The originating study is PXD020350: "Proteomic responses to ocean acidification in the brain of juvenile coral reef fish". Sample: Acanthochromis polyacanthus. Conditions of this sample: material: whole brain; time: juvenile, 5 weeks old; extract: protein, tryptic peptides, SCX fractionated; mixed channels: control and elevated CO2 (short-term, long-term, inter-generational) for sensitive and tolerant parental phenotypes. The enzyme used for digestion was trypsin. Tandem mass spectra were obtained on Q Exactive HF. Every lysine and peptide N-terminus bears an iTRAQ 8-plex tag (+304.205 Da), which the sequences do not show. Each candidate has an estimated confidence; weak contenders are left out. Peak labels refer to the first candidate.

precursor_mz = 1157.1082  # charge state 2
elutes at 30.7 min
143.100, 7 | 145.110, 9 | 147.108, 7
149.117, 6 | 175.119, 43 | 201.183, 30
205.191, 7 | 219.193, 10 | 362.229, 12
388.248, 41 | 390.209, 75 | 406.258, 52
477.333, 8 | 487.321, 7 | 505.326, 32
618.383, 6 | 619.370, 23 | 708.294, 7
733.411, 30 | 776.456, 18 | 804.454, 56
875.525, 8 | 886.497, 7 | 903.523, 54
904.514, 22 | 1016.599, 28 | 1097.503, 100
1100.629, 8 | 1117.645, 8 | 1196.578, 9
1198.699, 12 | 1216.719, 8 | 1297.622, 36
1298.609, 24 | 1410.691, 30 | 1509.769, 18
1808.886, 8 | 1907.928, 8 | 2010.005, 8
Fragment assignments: y1 = 175.12, y3 = 390.21, y9 = 1097.50, y10 = 1196.58, y11 = 1297.62, y12 = 1410.69, y13 = 1509.77, y16 = 1808.89, y17 = 1907.93, b1 = 406.26, b2 = 505.33, b3 = 619.37, b4 = 733.41, b5 = 804.45, b6 = 903.52, b7 = 1016.60, b8 = 1117.65, b9 = 1216.72, b2-H2O = 487.32, b6-NH3 = 886.50, b8-NH3 = 1100.63, b9-H2O = 1198.70, a2 = 477.33, a5 = 776.46, a6 = 875.53, internal PAYFND = 708.29
Candidate sequences: {"TVNNAVITVPAYFNDSQR": "99%"}
Molecular formula: C95[13C]7H161N28[15N]O32 | Mass error: -2.1 ppm | Matched intensity: 79% | Bonds covered: 11 of 17 | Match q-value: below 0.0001 | Source protein: Heat shock protein 8 (A0A3Q1G0U8) | Organism: Acanthochromis polyacanthus | Neutral mass: 2312.202 Da | Residues whose order the peaks leave open: P10-D15, S16-Q17